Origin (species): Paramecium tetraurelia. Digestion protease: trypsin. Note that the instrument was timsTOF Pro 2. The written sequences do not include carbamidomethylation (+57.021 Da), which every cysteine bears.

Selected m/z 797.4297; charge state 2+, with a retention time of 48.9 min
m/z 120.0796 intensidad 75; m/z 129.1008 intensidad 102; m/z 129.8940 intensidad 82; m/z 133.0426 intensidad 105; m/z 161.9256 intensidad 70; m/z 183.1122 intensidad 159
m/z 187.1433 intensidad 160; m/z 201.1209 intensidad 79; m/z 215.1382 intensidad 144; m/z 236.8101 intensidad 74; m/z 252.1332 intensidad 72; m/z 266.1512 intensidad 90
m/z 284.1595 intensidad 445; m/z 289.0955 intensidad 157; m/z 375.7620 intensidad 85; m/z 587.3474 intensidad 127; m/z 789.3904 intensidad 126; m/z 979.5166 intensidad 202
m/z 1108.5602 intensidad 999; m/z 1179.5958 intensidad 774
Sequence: VTTLAETYQQAIQK - strong, 90%
Modifications: none | Formula: C70H116N18O24 | Theoretical neutral mass: 1592.8410 Da | Explained intensity: 77% | Cleavages seen: 5 of 13 | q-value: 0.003 | Measured neutral mass: 1592.845 Da
Interpreted peaks: 587.3474 = y_5 | 979.5166 = y_8 | 1108.5602 = y_9 | 1179.5958 = y_10 | 201.1209 = b_2 | 129.1008 = y_1-H2O | 183.1122 = b_2-H2O | 284.1595 = b_3-H2O | 187.1433 = internal-TL-CO | 215.1382 = internal-TL